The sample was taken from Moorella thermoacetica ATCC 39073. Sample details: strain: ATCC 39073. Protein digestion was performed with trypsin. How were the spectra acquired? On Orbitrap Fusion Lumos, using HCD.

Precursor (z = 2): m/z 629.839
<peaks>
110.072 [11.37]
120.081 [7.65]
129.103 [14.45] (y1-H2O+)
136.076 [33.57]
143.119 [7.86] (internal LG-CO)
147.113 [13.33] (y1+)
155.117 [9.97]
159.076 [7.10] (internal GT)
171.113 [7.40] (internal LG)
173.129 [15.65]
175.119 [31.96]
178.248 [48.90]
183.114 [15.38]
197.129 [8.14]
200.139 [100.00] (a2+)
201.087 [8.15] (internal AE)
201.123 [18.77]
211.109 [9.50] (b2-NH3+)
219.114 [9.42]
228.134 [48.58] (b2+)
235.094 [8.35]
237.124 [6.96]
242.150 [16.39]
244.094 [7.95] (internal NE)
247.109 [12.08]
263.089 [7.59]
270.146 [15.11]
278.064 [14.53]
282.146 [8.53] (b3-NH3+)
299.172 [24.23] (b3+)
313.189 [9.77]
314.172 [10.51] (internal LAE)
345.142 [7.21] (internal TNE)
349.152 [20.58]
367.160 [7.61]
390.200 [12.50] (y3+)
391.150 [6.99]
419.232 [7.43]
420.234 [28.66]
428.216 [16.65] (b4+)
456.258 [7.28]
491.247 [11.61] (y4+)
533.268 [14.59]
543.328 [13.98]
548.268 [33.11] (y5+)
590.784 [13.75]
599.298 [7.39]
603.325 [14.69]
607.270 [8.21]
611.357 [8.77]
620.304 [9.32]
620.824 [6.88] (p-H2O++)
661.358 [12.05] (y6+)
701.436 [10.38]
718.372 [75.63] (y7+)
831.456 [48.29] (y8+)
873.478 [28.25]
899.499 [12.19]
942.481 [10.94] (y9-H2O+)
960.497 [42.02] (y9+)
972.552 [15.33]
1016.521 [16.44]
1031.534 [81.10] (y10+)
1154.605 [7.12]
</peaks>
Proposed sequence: NLAELGIGTNEK
Match confidence: near certain
Chemical formula: C53H91N15O20
Calculated monoisotopic mass: 1257.6565 Da
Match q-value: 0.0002
Precursor neutral mass: 1257.663 Da